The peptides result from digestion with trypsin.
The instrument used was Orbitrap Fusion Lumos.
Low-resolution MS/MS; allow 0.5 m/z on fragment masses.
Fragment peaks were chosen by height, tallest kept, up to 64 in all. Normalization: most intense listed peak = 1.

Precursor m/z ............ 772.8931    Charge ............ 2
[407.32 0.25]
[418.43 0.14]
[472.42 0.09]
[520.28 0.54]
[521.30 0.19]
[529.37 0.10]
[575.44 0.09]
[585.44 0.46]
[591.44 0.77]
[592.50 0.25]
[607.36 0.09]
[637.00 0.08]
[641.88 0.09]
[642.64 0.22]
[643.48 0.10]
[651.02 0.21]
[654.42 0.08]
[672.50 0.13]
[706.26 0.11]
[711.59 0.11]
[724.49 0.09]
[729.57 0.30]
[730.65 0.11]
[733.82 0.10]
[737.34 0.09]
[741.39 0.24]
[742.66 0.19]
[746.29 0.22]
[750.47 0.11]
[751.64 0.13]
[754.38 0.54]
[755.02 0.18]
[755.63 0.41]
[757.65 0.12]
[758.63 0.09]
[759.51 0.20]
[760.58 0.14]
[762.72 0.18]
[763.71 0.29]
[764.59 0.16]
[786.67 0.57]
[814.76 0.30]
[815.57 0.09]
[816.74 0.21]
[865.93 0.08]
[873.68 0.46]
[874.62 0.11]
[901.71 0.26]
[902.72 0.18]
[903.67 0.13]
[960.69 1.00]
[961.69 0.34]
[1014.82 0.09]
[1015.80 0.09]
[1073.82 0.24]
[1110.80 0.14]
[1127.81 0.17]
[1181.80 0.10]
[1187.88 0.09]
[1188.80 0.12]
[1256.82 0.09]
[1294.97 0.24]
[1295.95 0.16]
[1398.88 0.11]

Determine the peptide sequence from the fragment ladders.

With m/z 772.8931 and charge 2+, the precursor has a neutral mass of 1543.772 Da.

Starting from water plus a proton (19.018), the y series reads from the C-terminus:
y 418.43: +399.41 = an unresolved gap
y 729.57: +311.14 = an unresolved gap
y 786.67: +57.10 = G
y 873.68: +87.01 = S
y 960.69: +87.01 = S
y 1073.82: +113.13 = L/I
y 1187.88: +114.06 = N
Gap between the last y ion and the whole peptide (MH+): 356.90 = an unresolved gap

The b series is read from the N-terminus and starts from a proton (1.007):
b 472.42: +471.41 = an unresolved gap
b 585.44: +113.02 = L/I
b 672.50: +87.06 = S
b 759.51: +87.01 = S
b 1127.81: +368.30 = an unresolved gap
b 1256.82: +129.01 = E
b 1398.88: +142.06 = a mass that would fit A + A
Final b -> MH+ less water: 127.89 = K/Q

Together the steps give [gap 356.90]NLSSG[gap 311.14]E[gap 142.06](K/Q), with each open stretch written as its mass. Read L as L or I.

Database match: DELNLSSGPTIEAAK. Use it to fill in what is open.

356.90 = DEL (calculated 357.154)
311.14 = PTI (calculated 311.185)
142.06 = AA (calculated 142.074)
Calculated mass 1543.773 Da; observed 1543.772 Da.

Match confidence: very high
Annotation:
- 418.43: y4
- 472.42: b4
- 585.44: b5
- 651.02: y13²⁺
- 654.42: b6-H2O
- 672.50: b6
- 711.59: y7-H2O
- 729.57: y7
- 730.65: y7 iso1
- 759.51: b7
- 786.67: y8
- 873.68: y9
- 874.62: y9 iso1
- 960.69: y10
- 961.69: y10 iso1
- 1073.82: y11
- 1110.80: b11-NH3
- 1127.81: b11
- 1187.88: y12
- 1256.82: b12
- 1398.88: b14